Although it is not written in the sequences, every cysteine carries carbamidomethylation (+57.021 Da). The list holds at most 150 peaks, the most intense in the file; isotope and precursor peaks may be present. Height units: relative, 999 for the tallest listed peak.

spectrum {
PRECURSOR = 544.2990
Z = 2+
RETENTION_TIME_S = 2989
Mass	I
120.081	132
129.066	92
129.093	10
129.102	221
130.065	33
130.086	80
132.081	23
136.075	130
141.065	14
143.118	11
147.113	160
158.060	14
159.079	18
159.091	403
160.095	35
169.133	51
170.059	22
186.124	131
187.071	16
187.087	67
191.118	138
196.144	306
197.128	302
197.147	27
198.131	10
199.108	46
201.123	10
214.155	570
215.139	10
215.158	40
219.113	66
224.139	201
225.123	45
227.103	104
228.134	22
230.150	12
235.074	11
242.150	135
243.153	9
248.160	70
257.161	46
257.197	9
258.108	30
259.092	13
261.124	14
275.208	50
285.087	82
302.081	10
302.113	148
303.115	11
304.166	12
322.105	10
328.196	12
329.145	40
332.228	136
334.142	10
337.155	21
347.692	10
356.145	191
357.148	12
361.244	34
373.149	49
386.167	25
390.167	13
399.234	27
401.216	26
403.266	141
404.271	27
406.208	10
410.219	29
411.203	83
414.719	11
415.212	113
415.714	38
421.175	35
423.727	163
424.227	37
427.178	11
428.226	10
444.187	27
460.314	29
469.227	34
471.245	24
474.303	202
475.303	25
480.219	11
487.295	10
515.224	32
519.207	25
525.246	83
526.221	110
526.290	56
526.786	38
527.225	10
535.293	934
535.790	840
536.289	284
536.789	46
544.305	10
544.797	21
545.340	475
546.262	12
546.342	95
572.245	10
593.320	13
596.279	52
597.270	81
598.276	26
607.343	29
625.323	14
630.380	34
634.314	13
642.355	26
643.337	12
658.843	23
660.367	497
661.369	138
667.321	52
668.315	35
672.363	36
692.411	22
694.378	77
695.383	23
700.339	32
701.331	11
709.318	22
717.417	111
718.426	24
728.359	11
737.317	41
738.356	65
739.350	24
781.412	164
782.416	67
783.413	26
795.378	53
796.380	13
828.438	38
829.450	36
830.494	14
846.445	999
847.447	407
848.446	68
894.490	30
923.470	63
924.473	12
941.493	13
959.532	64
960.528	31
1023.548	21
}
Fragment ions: {"129.066": "internal AG", "129.102": "y1-H2O", "130.086": "y1-NH3", "147.113": "y1", "159.091": "immonium W", "160.095": "immonium W 13C", "186.124": "internal GK", "187.071": "internal DA", "214.155": "a2", "215.158": "a2 13C", "224.139": "b2-H2O", "225.123": "b2-NH3", "242.150": "b2", "243.153": "b2 13C", "257.161": "internal AGK", "257.197": "y2-H2O", "258.108": "internal DAA", "275.208": "y2", "302.113": "internal WD", "303.115": "internal WD 13C", "328.196": "internal AAGK", "329.145": "internal DAAA", "332.228": "y3", "373.149": "internal WDA", "403.266": "y4", "404.271": "y4 13C", "410.219": "b3-H2O", "411.203": "b3-NH3", "414.719": "y8-H2O 2+", "415.212": "y8-NH3 2+", "415.714": "y8-NH3 2+ 13C", "423.727": "y8 2+", "424.227": "y8 2+ 13C", "428.226": "b3", "444.187": "internal WDAA", "471.245": "b9 2+", "474.303": "y5", "475.303": "y5 13C", "525.246": "b4-H2O", "535.293": "p-H2O 2+", "535.790": "p-H2O 2+ 13C", "536.289": "p-H2O 2+ 13C2", "536.789": "p-H2O 2+ 13C3", "596.279": "b5-H2O", "597.270": "b5-NH3", "598.276": "b5-NH3 13C", "642.355": "y7-H2O", "643.337": "y7-NH3", "660.367": "y7", "661.369": "y7 13C", "667.321": "b6-H2O", "738.356": "b7-H2O", "795.378": "b8-H2O", "796.380": "b8-H2O 13C", "828.438": "y8-H2O", "846.445": "y8", "847.447": "y8 13C", "848.446": "y8 13C2", "923.470": "b9-H2O", "924.473": "b9-H2O 13C", "959.532": "y9", "960.528": "y9 13C"}
Assignment: QIWDAAAGKK
Match probability: 99%
Mods: none
Formula: C49H78N14O14
Mass error: +1.2 ppm
Share of listed intensity explained: 67%
Protein match: Fizzy-related protein homolog (FZR1, Q9UM11)
Protein positions: 254-263
Taxon: Homo sapiens
Order not shown by the fragments: D4-A5

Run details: The analysed material came from Homo sapiens. The data were collected using HCD fragmentation.